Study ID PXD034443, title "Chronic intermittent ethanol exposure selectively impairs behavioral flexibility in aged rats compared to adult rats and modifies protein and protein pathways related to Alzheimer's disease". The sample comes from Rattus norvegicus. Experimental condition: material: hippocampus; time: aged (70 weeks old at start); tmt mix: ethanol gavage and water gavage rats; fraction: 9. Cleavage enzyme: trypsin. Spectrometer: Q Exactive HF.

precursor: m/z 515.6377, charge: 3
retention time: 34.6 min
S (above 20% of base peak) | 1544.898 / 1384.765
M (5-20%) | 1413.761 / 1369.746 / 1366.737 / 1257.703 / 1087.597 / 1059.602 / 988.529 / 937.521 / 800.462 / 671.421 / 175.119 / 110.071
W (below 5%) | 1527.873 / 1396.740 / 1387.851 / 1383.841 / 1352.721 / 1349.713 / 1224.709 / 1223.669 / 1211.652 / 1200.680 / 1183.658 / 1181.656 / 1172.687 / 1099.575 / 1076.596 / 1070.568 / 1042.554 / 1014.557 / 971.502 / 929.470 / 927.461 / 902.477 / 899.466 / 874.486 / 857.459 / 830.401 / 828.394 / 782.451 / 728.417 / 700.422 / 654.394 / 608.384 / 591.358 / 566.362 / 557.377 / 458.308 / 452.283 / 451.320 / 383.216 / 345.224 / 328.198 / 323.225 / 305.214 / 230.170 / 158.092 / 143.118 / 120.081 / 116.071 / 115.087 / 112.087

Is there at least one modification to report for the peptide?
Yes, as follows: a TMTpro tag on the N-terminus.

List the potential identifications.
1. (tmtpro)-FRHENVIGIR (99%)

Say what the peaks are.
p = 1544.898, y8 = 937.521, y1 = 175.119, b8 = 1257.703, Imm-H = 110.071, y6 = 671.421, a6 = 1059.602, y7 = 800.462, b6 = 1087.597, b5 = 988.529, y9-NH3 = 1076.596, y1-NH3 = 158.092, b7-NH3 = 1183.658, y4 = 458.308, b5-NH3 = 971.502, b3-NH3 = 728.417, b2-NH3 = 591.358, y3 = 345.224, b7 = 1200.680, cleaved tag = 305.214, y5 = 557.377, Imm-R-NH3 = 112.087, y3-NH3 = 328.198, y7-H2O = 782.451, b2 = 608.384, b4-NH3 = 857.459, Imm-F = 120.081, y6-NH3 = 654.394, b4 = 874.486, a7 = 1172.687, b1 = 452.283, b6-NH3 = 1070.568

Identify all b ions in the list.
b1, b2, b4, b5, b6, b7 and b8.

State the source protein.
Mitogen-activated protein kinase 3 (Mapk3, P21708), residues 96 to 105; number of other genes with the same peptide: 1.

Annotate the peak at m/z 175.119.
That peak, m/z 175.119, is y1: the last residue (R), charge 1+.

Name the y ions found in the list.
y1, y3, y4, y5, y6, y7 and y8.